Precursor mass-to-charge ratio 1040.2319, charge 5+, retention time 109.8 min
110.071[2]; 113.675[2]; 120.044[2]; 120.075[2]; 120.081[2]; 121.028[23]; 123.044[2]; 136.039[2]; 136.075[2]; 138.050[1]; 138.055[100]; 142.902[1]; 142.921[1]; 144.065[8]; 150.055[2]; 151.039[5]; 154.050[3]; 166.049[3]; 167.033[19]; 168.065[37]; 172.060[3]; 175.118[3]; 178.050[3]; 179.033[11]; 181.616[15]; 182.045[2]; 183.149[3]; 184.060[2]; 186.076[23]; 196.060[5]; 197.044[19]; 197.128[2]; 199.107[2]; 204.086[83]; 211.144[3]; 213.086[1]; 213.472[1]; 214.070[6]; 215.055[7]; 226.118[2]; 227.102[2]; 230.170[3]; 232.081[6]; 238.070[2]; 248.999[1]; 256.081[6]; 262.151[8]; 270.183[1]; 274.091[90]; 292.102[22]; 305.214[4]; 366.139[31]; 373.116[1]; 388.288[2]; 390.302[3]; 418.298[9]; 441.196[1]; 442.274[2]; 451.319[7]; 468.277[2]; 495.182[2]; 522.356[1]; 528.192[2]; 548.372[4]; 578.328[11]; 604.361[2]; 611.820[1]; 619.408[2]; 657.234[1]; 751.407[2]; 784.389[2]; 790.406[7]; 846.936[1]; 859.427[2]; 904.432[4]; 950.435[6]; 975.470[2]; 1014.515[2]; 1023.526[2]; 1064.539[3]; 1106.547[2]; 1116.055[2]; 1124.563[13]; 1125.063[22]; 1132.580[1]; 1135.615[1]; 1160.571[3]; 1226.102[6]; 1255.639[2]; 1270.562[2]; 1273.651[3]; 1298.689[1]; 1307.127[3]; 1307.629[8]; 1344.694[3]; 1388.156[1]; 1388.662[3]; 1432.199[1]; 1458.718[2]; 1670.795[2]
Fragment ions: 138.055 is HexNAc fragment, 144.065 is HexNAc fragment, 168.065 is HexNAc-2H2O, 175.118 is y1+, 183.149 is int. PL-CO, 186.076 is HexNAc-H2O, 204.086 is HexNAc, 211.144 is int. PL, 213.086 is int. PD, 262.151 is y2+, 274.091 is NeuAc-H2O, 292.102 is NeuAc, 305.214 is intact tag, 366.139 is HexHexNAc, 373.116 is int. C[+57.0215]PD, 390.302 is a1+, 418.298 is b1+, 528.192 is Hex2HexNAc, 578.328 is b2+, 657.234 is HexHexNAcNeuAc, 790.406 is b4+, 950.435 is b5+, 1124.563 is Y1++, 1125.063 is Y1++ M+1, 1132.580 is a7+, 1160.571 is b7+, 1226.102 is Y2++, 1255.639 is y11+, 1273.651 is b8+, 1307.127 is Y3++, 1307.629 is Y3++ M+1, 1344.694 is b9+, 1388.156 is Y4++, 1388.662 is Y4++ M+1
ID: [+304.2071]-LC[+57.0215]PDC[+57.0215]PLLAPLN[+3152.0955]DSR
Estimated confidence: 90%
Elemental formula: C201[13C]7H339N31[15N]2O114S2; Mass error: -2.5 ppm; From protein: Alpha-2-HS-glycoprotein (AHSG, P12763); Observed mass: 5196.123 Da; Residues the ladder does not order: P3-D4, P6-L7, P10-D13

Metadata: Sample organism: Homo sapiens. Sample details: strain: RPE1; material: cells; tmt mix: wild type and Cdh1 mutant, barasertib and untreated. Enzyme: trypsin. Data were collected with HCD fragmentation on Orbitrap Eclipse.